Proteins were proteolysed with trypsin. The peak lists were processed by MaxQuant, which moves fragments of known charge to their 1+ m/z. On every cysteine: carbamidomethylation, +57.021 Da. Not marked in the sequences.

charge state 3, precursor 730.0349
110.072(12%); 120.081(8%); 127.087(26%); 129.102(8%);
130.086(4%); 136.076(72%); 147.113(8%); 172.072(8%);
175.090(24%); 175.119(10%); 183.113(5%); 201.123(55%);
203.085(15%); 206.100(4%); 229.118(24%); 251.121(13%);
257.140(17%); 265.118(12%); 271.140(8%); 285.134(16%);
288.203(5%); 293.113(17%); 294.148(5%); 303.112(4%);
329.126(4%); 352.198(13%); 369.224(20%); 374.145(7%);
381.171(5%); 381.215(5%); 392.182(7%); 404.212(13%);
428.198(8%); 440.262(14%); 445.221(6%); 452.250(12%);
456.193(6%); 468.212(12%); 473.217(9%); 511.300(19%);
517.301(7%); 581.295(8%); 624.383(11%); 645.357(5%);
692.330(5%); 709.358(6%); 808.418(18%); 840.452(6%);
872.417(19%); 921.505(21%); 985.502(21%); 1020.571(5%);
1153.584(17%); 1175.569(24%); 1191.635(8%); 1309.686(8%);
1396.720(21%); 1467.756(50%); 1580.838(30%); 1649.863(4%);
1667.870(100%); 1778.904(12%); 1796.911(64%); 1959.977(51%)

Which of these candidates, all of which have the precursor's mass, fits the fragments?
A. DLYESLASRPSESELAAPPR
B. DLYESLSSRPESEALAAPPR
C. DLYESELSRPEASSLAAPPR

A
b and y ions matched to peaks: 16 for A, 12 for B and 11 for C.

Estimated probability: 99%
Fragment annotation:
- 136.076: immonium Y
- 175.119: y1
- 201.123: a2
- 229.118: b2
- 265.118: internal-YE-CO
- 293.113: internal-YE
- 352.198: y3-NH3
- 369.224: y3
- 392.182: b3
- 440.262: y4
- 511.300: y5
- 624.383: y6
- 840.452: y8
- 1153.584: y11
- 1309.686: y12
- 1396.720: y13
- 1467.756: y14
- 1580.838: y15
- 1649.863: y16-H2O
- 1667.870: y16
- 1778.904: y17-H2O
- 1796.911: y17
- 1959.977: y18